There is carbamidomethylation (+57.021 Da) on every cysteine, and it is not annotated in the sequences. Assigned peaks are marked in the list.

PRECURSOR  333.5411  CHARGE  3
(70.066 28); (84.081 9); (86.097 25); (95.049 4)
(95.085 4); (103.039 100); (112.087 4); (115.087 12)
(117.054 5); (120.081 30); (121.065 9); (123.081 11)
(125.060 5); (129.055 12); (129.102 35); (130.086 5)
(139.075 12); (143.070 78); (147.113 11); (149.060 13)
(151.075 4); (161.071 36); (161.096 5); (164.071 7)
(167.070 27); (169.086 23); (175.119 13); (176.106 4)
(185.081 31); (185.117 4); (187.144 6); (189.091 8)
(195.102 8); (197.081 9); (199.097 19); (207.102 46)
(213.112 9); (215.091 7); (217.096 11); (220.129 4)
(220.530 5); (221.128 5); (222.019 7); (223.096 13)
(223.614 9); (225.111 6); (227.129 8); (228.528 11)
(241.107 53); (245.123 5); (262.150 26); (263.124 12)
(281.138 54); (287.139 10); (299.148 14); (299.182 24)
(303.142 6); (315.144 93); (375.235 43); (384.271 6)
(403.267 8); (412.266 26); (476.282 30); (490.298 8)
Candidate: unknown
Measured neutral mass: 997.601 Da

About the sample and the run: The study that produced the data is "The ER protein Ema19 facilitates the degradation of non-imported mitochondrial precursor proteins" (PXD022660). Organisms in this study: Chlamydomonas reinhardtii and Saccharomyces cerevisiae. The sample: material: cell lysate; medium: full medium with 2% glucose; extract: GFP-Trap co-immunoprecipitation, on-bead tryptic digest. Digestion protease: trypsin. Acquired on Q Exactive HF. The software merged each recognised isotope cluster into one peak at charge 1.